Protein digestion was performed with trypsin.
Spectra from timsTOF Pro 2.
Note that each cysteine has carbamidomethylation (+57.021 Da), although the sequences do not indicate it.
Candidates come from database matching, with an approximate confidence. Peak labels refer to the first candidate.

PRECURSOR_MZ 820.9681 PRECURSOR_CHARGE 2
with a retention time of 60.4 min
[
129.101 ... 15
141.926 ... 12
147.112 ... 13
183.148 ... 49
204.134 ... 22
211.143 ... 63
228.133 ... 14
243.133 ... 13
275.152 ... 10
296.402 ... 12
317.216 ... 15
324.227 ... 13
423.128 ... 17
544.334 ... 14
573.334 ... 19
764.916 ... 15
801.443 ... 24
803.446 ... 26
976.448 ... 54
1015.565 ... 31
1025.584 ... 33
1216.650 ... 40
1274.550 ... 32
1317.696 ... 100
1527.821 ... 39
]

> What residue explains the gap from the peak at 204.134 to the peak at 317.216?
Gap: 113.082 | Match: leucine or isoleucine (L/I) | Residue mass: 113.084

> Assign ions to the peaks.
147.112 y1 +K, 204.134 y2 +G, 317.216 y3 +L, 573.334 y5 +QQ, 801.443 y7 +ID, 1015.565 y9 +TI, 1216.650 y11 +SN, 1317.696 y12 +T, 1527.821 y14 +PL, 211.143 b2 +IP, 324.227 b3 +L, 129.101 y1-H2O, 183.148 a2

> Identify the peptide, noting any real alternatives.
1. IPLTSNTIIDQQLGK 99%

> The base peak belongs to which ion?
The annotation at m/z 1317.696 is y12, which stands for the last 12 residues (TSNTIIDQQLGK), charge 1+.

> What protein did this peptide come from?
60S ribosomal protein L7 (GSPATT00024334001, A0E8I8), residues 167 to 181.